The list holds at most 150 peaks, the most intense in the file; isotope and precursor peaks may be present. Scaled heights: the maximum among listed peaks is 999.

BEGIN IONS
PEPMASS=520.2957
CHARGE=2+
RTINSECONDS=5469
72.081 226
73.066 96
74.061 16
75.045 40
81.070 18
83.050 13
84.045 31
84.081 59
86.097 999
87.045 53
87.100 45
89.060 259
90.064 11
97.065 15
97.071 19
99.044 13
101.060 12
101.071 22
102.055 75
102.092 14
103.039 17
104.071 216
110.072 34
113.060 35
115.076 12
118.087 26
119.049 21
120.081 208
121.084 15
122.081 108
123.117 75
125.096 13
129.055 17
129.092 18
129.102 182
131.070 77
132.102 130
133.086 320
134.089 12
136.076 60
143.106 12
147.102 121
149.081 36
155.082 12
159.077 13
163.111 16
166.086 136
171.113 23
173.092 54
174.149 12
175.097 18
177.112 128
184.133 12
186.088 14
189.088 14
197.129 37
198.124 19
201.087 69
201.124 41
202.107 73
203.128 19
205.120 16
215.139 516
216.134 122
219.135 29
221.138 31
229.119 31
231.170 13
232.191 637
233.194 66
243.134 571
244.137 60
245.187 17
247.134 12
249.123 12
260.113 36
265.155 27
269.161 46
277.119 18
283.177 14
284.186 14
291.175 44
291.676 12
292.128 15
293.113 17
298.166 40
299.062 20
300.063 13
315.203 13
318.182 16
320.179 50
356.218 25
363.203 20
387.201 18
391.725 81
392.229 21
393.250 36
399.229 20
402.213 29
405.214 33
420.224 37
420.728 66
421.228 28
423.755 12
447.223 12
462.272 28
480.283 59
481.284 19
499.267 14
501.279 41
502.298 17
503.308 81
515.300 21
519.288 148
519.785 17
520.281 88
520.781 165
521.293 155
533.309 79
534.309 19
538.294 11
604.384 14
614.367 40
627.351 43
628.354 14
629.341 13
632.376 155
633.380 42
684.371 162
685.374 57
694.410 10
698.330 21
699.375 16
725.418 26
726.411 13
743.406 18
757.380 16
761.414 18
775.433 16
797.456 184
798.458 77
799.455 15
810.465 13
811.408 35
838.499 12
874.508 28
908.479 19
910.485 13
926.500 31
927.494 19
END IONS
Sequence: LELGFSKVF
Confidence: 99%
Lower-ranked matches: none
Elemental formula: C51H78N10O13; Monoisotopic mass: 1038.5750 Da; Precursor mass error: +1.8 ppm; Matched intensity: 43%; Bonds covered: 8 of 8; Neutral mass: 1038.577 Da; Residues whose order the peaks leave open: none
Marked peaks: imm(V) (72.08) | imm(E-H2O) (84.05) | imm(K-NH3) (84.08) | imm(L/I) (86.10) | imm(L/I) M+1 (87.10) | imm(E) (102.06) | imm(F) (120.08) | imm(F) M+1 (121.08) | y1 (166.09) | internal LG (171.11) | internal SK-H2O (198.12) | a2 (215.14) | internal SK (216.13) | b2 (243.13) | b2 M+1 (244.14) | y2 (265.16) | internal GFS (292.13) | internal SKV (315.20) | internal LGF (318.18) | b3 (356.22) | internal FSK (363.20) | y3 (393.25) | y7++ (399.23) | internal LGFS (405.21) | internal GFSK (420.22) | internal ELGF (447.22) | y4-H2O (462.27) | y4 (480.28) | y4 M+1 (481.28) | y5 (627.35) | y5 M+1 (628.35) | y6 (684.37) | y6 M+1 (685.37) | b7 (775.43) | y7 (797.46) | y7 M+1 (798.46) | y7 M+2 (799.46) | b8 (874.51) | y8 (926.50)

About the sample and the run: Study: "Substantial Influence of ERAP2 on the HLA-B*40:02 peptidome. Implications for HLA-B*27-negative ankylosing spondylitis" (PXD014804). Taxonomy: Homo sapiens. Recorded for this sample: strain: HMy2.C1R transfected with HLA-B*40:02; material: B lymphoblastoid cells; extract: HLA class I-bound peptides (W6/32 immunoaffinity, acid elution). These peptides were analyzed without prior protease digestion. MS instrument: Q Exactive | fragmentation: HCD.